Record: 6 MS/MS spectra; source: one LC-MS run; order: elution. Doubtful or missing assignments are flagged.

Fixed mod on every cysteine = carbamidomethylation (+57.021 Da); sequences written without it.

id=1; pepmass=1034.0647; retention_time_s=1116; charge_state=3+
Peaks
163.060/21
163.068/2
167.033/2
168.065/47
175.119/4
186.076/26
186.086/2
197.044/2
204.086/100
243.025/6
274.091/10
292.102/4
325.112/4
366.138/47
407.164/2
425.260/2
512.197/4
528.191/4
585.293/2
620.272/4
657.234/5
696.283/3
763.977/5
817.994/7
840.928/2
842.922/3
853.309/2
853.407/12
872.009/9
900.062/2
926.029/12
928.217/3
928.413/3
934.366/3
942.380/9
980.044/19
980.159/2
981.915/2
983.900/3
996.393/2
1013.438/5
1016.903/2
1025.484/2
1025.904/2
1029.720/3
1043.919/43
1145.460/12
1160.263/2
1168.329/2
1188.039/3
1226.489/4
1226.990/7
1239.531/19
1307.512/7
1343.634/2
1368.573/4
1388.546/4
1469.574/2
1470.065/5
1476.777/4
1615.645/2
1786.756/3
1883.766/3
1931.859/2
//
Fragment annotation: 175.119 [y1] | 425.260 [y3] | 585.293 [y4] | 853.407 [y7] | 1013.438 [y8] | 1239.531 [y10] | 620.272 [y10(2+)] | 1368.573 [y11] | 1615.645 [y13] | 853.309 [b8-H2O] | 168.065 [ox HexNAc-2H2O] | 186.076 [ox HexNAc-H2O] | 204.086 [ox HexNAc] | 366.138 [ox HexHexNAc] | 528.191 [ox Hex2HexNAc] | 696.283 [Y1(3+)] | 763.977 [Y2(3+)] | 817.994 [Y3(3+)] | 872.009 [Y4(3+)] | 926.029 [Y5(3+)] | 942.380 [Y0(2+)] | 1043.919 [Y1(2+)] | 1145.460 [Y2(2+)] | 1226.489 [Y3(2+)] | 1307.512 [Y4(2+)] | 1388.546 [Y5(2+)] | 1883.766 [Y0] | 1226.990 [Y3(2+)+i]
Suggested sequence: GPNCSEPECPGNCHLR, glycosylated (about 1216 Da of glycan, composition uncertain) 0.90

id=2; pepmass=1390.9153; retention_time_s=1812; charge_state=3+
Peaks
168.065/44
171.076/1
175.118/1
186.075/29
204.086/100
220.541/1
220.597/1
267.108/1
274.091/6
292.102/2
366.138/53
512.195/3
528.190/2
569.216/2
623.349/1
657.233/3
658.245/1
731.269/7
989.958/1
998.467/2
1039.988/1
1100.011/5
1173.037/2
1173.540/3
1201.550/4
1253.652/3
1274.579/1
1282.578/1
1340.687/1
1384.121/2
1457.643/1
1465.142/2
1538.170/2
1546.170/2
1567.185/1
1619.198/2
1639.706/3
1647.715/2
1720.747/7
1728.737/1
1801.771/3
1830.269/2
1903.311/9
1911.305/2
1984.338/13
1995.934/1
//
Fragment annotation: 175.118 [y1] | 623.349 [y5] | 1253.652 [y10] | 1340.687 [y11] | 267.108 [b2] | 168.065 [ox HexNAc-2H2O] | 186.075 [ox HexNAc-H2O] | 204.086 [ox HexNAc] | 366.138 [ox HexHexNAc] | 512.195 [ox HexHexNAcFuc] | 528.190 [ox Hex2HexNAc] | 998.467 [Y0(2+)] | 1100.011 [Y1(2+)] | 1173.037 [Y1+Fuc(2+)] | 1201.550 [Y2(2+)] | 1274.579 [Y2+Fuc(2+)] | 1282.578 [Y3(2+)] | 1995.934 [Y0] | 1173.540 [Y1+Fuc(2+)+i]
Suggested sequence: HENTSSSPIQYEFSLTR, glycosylated (about 2175 Da of glycan, composition uncertain) 0.90

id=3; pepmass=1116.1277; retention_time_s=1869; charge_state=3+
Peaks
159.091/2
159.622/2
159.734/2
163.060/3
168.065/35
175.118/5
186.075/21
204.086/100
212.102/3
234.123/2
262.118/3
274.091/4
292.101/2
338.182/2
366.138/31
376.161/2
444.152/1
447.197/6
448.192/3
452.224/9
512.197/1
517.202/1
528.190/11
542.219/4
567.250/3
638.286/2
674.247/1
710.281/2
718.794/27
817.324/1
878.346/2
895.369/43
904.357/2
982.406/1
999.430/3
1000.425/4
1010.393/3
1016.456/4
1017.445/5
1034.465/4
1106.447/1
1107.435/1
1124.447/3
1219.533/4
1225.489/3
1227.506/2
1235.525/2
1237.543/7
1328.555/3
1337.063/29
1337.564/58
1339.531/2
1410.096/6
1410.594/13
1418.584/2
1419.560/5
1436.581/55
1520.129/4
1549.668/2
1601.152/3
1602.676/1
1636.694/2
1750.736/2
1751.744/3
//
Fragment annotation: 175.118 [y1] | 338.182 [y2] | 452.224 [y3] | 567.250 [y4] | 638.286 [y5] | 895.369 [y7] | 448.192 [y7(2+)] | 1010.393 [y8] | 1124.447 [y9] | 1225.489 [y10] | 1339.531 [y11] | 1436.581 [y12] | 718.794 [y12(2+)] | 1549.668 [y13] | 1636.694 [y14] | 1750.736 [y15] | 262.118 [b2] | 376.161 [b3] | 447.197 [b4] | 1034.465 [b9] | 878.346 [y7-NH3] | 1418.584 [y12-H2O] | 1419.560 [y12-NH3] | 710.281 [y12-NH3(2+)] | 517.202 [b5-NH3] | 817.324 [b7-NH3] | 904.357 [b8-NH3] | 1016.456 [b9-H2O] | 1017.445 [b9-NH3] | 234.123 [a2] | 168.065 [ox HexNAc-2H2O] | 186.075 [ox HexNAc-H2O] | 204.086 [ox HexNAc] | 366.138 [ox HexHexNAc] | 512.197 [ox HexHexNAcFuc] | 528.190 [ox Hex2HexNAc] | 1235.525 [Y0(2+)] | 1337.063 [Y1(2+)] | 1410.096 [Y1+Fuc(2+)] | 212.102 [internal-PN] | 444.152 [internal-DPCA] | 542.219 [internal-PNTND] | 159.091 [imm W] | 1337.564 [Y1(2+)+i] | 1410.594 [Y1+Fuc(2+)+i] | 1751.744 [y15+i]
Suggested sequence: NFNASWNSIPNTNDPCADNYR plus an N-glycan near 876 Da; its composition is open 0.90

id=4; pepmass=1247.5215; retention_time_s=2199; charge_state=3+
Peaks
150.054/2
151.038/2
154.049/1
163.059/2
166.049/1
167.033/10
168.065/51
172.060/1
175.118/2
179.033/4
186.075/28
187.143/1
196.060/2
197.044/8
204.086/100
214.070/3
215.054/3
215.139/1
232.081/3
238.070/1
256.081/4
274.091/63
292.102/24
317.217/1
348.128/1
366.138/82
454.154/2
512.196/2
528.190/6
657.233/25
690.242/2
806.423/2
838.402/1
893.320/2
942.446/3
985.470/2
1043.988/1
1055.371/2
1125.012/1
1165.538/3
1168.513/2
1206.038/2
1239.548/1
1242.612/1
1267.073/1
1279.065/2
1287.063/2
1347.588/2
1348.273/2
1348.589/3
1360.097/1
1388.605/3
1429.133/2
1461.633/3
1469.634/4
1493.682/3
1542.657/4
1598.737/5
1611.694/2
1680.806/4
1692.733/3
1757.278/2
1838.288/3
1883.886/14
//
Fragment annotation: 317.217 [y3] | 806.423 [y7] | 1168.513 [y10] | 1239.548 [y11] | 215.139 [b2] | 187.143 [a2] | 168.065 [ox HexNAc-2H2O] | 186.075 [ox HexNAc-H2O] | 204.086 [ox HexNAc] | 274.091 [ox NeuAc-H2O] | 292.102 [ox NeuAc] | 366.138 [ox HexHexNAc] | 512.196 [ox HexHexNAcFuc] | 528.190 [ox Hex2HexNAc] | 657.233 [ox HexHexNAcNeuAc] | 942.446 [Y1(2+)] | 1043.988 [Y2(2+)] | 1125.012 [Y3(2+)] | 1206.038 [Y4(2+)] | 1287.063 [Y5(2+)] | 1680.806 [Y0] | 1883.886 [Y1]
Suggested sequence: TLLN(+2059.73)ASCDNMLMGIK 0.90
Calculated monoisotopic mass: 3739.5394 Da; Error: +0.9 ppm; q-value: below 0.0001

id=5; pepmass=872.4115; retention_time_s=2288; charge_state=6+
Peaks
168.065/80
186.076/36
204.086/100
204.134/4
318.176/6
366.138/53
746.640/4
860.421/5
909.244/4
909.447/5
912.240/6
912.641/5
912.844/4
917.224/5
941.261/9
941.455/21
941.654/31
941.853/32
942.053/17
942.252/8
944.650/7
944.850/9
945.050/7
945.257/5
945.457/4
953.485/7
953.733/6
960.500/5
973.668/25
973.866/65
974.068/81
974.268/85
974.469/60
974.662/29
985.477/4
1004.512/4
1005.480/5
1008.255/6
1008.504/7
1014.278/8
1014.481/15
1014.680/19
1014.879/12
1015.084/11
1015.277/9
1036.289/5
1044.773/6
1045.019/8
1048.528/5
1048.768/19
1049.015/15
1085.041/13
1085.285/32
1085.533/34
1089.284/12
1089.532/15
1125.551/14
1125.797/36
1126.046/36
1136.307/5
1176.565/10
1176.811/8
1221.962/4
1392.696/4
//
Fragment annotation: no ion series assigned
Suggested sequence: no reliable match

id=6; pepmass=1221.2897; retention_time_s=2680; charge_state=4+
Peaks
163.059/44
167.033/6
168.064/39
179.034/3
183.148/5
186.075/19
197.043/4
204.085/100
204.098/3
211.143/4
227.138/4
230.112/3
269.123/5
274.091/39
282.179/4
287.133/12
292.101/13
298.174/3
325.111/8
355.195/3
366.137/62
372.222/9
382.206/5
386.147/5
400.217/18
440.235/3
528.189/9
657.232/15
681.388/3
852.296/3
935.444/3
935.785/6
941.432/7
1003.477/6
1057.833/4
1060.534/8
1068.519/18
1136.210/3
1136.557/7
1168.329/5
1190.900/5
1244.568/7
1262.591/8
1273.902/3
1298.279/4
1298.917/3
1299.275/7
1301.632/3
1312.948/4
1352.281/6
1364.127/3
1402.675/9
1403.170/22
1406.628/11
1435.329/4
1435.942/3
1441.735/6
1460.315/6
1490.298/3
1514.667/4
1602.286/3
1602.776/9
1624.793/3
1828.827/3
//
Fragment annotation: 440.235 [y3] | 1060.534 [y8] | 230.112 [b3] | 287.133 [b4] | 400.217 [b5] | 681.388 [b8] | 269.123 [b4-H2O] | 382.206 [b5-H2O] | 372.222 [a5] | 168.064 [ox HexNAc-2H2O] | 186.075 [ox HexNAc-H2O] | 204.085 [ox HexNAc] | 274.091 [ox NeuAc-H2O] | 292.101 [ox NeuAc] | 366.137 [ox HexHexNAc] | 528.189 [ox Hex2HexNAc] | 657.232 [ox HexHexNAcNeuAc] | 1068.519 [Y1(3+)] | 1136.210 [Y2(3+)] | 1298.279 [Y5(3+)] | 1602.286 [Y1(2+)] | 183.148 [internal-LP-CO] | 211.143 [internal-LP] | 282.179 [internal-PIA] | 386.147 [internal-APCG] | 1602.776 [Y1(2+)+i]
Suggested sequence: SAAGLPIAPCGAIANSLFNDSFSLWHQR plus an N-glycan near 1882 Da; its composition is open 0.90

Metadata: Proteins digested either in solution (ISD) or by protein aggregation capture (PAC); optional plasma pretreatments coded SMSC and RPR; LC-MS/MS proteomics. Proteins were digested with trypsin. Peptide fragmentation: HCD.